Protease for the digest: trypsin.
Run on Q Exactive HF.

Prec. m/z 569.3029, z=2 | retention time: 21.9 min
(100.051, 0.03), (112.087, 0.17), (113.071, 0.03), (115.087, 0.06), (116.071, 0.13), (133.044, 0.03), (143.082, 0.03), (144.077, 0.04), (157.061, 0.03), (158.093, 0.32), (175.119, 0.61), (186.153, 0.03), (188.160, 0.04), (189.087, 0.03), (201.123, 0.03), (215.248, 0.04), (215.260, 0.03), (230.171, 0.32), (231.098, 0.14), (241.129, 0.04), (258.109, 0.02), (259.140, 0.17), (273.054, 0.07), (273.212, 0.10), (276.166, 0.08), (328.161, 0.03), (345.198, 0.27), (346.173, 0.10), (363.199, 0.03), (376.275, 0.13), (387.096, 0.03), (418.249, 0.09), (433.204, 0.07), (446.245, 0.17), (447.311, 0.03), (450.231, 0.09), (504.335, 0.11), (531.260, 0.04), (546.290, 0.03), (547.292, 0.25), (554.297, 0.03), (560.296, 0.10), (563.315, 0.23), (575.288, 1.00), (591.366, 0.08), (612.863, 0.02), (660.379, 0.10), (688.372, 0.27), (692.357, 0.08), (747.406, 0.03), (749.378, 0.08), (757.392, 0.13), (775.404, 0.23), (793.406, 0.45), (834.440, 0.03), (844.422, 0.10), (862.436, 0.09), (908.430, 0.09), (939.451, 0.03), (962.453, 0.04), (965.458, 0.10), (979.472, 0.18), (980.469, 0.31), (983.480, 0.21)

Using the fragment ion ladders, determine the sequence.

The precursor sits at m/z 569.3029 with charge 2+, so the neutral mass is 1136.591 Da.

Start at 19.018 (water plus a proton) and follow the y series from the C-terminus:
y1 175.119: +156.101 = R
y2 276.166: +101.047 = T
y3 363.199: +87.033 = S
y4 450.231: +87.032 = S
y5 563.315: +113.084 = L/I
y6 692.357: +129.042 = E
y7 793.406: +101.049 = T
What remains between the final y ion and the whole peptide (MH+)? 344.19 = D with the terminal +229.16

b ladder as read from the N-terminus, with a proton (1.007) as the base:
b1 345.198: +344.191 = D with the terminal +229.16
b2 446.245: +101.047 = T
b3 575.288: +129.043 = E
b4 688.372: +113.084 = L/I
b5 775.404: +87.032 = S
b6 862.436: +87.032 = S
From the end of the b ladder to the whole peptide (MH+, less water): 257.15 = possibly R + T (order not shown)

Peptide match [TMT6plex]-DTEISSTR; calc. mass 1136.588 Da. The mass differences alone cannot distinguish L from I.

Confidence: high
Peak identities: R-NH3 immonium 112.087; y1-NH3 158.093; y1 175.119; int ST 189.087; int IS 201.123; whole tag 230.171; int TE 231.098; y2-NH3 259.140; y2 276.166; b1 345.198; y3-NH3 346.173; y3 363.199; a2 418.249; y4-NH3 433.204; b2 446.245; y4 450.231; y5-NH3 546.290; a3 547.292; parent-H2O^2 560.296; y5 563.315; b3 575.288; a4 660.379; b4 688.372; y6 692.357; a5 747.406; b5-H2O 757.392; b5 775.404; y7 793.406; a6 834.440; b6-H2O 844.422; b6 862.436